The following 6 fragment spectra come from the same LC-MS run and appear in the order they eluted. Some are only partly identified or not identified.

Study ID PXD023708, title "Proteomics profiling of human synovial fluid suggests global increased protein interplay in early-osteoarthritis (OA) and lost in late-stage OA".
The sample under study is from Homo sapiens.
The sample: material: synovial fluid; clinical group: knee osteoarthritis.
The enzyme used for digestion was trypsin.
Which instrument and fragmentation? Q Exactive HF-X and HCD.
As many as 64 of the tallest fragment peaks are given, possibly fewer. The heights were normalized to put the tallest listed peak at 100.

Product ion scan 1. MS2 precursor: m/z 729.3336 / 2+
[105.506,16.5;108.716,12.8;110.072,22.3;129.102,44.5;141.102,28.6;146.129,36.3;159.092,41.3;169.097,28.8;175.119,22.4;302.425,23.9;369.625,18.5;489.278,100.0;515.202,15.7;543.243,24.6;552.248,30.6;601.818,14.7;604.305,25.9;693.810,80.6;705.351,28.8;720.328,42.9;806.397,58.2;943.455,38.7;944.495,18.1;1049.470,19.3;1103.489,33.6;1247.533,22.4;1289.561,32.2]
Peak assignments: 175.119 y1; 489.278 y4; 604.305 y5; 705.351 y6; 806.397 y7; 943.455 y8; 1103.489 y9; 552.248 y9^2; 1289.561 y10; 693.810 y11^2; 169.097 b2; 515.202 b4; 543.243 y9-18^2; 141.102 a2; 720.328 precursor-18^2; 110.072 imm. H; 159.092 imm. W
Assignment: APWC(cam)HTTN(deam)SQVR
Confidence: 0.98
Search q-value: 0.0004

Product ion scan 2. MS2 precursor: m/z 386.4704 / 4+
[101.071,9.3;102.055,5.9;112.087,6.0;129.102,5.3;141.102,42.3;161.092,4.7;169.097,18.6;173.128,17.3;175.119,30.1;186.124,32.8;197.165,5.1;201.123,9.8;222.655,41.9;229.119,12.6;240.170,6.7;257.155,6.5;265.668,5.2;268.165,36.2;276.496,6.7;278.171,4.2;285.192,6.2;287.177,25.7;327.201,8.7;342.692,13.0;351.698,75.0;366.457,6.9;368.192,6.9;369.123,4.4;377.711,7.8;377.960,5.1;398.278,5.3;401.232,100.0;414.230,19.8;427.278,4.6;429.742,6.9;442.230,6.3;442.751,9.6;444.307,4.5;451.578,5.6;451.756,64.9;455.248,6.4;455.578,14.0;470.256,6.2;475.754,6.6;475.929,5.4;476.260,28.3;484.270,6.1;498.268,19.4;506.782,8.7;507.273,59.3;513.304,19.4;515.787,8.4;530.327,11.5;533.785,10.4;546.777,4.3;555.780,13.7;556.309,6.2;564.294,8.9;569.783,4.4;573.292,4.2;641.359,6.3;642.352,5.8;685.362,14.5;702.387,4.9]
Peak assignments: 175.119 y1; 444.307 y3; 222.655 y3^2; 287.177 y4^2; 702.387 y5; 351.698 y5^2; 401.232 y6^2; 451.756 y7^2; 515.787 y8^2; 285.192 b2; 398.278 b3; 513.304 b4; 257.155 b4^2; 641.359 b5; 427.278 y3-17; 278.171 y4-18^2; 685.362 y5-17; 342.692 y5-18^2; 442.751 y7-18^2; 506.782 y8-18^2; 507.273 y8-17^2; 564.294 y9-18^2; 268.165 b2-17; 173.128 internal TV-28; 201.123 internal TV; 229.119 internal ID; 101.071 imm. Q; 102.055 imm. E; 112.087 imm. R-17
Assignment: VK(cam)IDQTVEELRR
Confidence: 0.65
Also possible: (cam)-VKIDQTVEELRR, probability 0.10; another sequence or form, probability 0.25
Positional isomers that this scan does not fully resolve.

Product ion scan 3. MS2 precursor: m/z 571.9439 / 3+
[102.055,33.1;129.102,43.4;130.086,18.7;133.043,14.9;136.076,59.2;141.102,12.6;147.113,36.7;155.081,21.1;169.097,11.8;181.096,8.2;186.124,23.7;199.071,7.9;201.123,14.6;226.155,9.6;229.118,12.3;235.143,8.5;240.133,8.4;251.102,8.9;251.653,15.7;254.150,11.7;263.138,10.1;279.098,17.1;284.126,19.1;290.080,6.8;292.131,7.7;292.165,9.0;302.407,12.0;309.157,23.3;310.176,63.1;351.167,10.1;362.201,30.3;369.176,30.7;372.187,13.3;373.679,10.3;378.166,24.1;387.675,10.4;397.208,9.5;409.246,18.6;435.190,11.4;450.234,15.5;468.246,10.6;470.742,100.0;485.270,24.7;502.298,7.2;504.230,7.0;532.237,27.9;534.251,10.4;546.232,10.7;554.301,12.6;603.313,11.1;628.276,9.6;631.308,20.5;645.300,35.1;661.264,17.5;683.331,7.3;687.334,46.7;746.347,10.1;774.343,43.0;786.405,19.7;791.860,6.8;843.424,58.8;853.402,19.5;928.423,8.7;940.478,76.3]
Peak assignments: 147.113 y1; 310.176 y2; 409.246 y3; 687.334 y5; 786.405 y6; 843.424 y7; 940.478 y8; 470.742 y8^2; 534.251 y13^3; 229.118 b2; 485.270 b4; 645.300 b5; 774.343 b6; 387.675 b6^2; 928.423 b8; 129.102 y1-18; 130.086 y1-17; 292.165 y2-18; 554.301 y4-18; 791.860 y13-18^2; 397.208 b3-17; 468.246 b4-17; 628.276 b5-17; 201.123 a2; 746.347 a6; 155.081 internal PG; 235.143 internal YV-28; 251.102 internal DY-28; 254.150 internal PGV; 263.138 internal YV; 279.098 internal DY; 284.126 internal EPG; 290.080 internal C(cam)E; 369.176 internal PGVD; 372.187 internal DK(cam)A; 378.166 internal VDY; 435.190 internal GVDY; 532.237 internal PGVDY; 546.232 internal K(cam)AC(cam)E; 631.308 internal PGVDYV; 102.055 imm. E; 133.043 imm. C(cam); 136.076 imm. Y
Assignment: LDK(cam)AC(cam)EPGVDYVYK
Confidence: 0.70
Also possible: another sequence or form, probability 0.30

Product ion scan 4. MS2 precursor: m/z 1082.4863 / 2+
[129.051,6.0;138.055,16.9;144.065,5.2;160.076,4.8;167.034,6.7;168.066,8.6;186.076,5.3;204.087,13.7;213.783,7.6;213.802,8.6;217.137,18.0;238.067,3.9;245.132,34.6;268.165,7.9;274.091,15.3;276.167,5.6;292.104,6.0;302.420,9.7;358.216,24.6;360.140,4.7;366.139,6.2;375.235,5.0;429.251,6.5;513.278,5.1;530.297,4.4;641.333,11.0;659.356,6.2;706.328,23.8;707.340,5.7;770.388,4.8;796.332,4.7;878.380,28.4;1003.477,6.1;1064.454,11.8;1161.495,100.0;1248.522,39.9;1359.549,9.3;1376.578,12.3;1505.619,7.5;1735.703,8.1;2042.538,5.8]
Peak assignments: 276.167 y2; 375.235 y3; 706.328 y6; 878.380 y8; 1064.454 y10; 1161.495 y11; 1248.522 y12; 1376.578 y13; 1505.619 y14; 1735.703 y16; 245.132 b2; 358.216 b3; 429.251 b4; 530.297 b5; 1003.477 b9; 1359.549 y13-17; 641.333 b6-18; 770.388 b7-18; 217.137 a2; 360.140 internal TEE
Assignment: MLLATEEQSPGEGDGNC(cam)VTR
Confidence: 0.99
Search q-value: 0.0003

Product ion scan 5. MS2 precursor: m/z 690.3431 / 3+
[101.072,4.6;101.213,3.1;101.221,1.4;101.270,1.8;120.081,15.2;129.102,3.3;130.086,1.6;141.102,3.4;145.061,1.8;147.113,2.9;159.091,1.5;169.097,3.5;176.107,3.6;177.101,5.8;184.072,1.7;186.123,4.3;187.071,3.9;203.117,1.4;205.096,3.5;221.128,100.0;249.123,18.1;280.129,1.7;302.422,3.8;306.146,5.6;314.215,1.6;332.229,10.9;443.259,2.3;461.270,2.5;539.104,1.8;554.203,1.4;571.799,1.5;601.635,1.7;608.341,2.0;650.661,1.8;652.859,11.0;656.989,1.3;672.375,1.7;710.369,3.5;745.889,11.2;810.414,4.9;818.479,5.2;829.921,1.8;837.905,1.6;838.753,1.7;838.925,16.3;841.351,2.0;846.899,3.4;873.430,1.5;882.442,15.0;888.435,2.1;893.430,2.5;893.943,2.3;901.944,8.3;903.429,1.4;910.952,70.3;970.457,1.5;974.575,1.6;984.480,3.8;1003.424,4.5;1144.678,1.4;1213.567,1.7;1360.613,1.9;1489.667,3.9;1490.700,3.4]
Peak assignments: 147.113 y1; 332.229 y2; 461.270 y3; 608.341 y4; 818.479 y6; 974.575 y7; 1144.678 y9; 652.859 y10^2; 710.369 y11^2; 745.889 y12^2; 810.414 y13^2; 838.925 y14^2; 882.442 y15^2; 910.952 y16^2; 984.480 y17^2; 249.123 b2; 306.146 b3; 129.102 y1-18; 130.086 y1-17; 443.259 y3-18; 829.921 y14-18^2; 873.430 y15-18^2; 901.944 y16-18^2; 221.128 a2; 145.061 internal GS; 177.101 internal FG-28; 187.071 internal GE; 205.096 internal FG; 672.375 internal PLFEK(cam); 120.081 imm. F
Assignment: TFGSGEADC(cam)GLRPLFEK(cam)K
Confidence: 0.90
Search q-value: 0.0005

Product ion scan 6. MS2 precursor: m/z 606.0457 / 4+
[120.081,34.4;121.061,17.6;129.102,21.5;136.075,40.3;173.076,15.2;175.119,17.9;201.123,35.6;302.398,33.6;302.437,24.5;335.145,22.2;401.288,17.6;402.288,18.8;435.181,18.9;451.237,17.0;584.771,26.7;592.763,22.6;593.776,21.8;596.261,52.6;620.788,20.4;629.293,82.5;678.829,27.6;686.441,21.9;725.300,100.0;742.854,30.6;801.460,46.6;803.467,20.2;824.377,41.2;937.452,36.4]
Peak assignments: 175.119 y1; 335.145 y2; 596.261 y4; 725.300 y5; 824.377 y6; 937.452 y7; 593.776 b10^2; 629.293 b11^2; 678.829 b12^2; 742.854 b13^2; 584.771 b10-18^2; 620.788 b11-17^2; 201.123 internal LS; 120.081 imm. F
Assignment: ALSK(cm)HQDFNSAVQLVENFC(cam)R
Confidence: 0.35
Also possible: another sequence or form, probability 0.65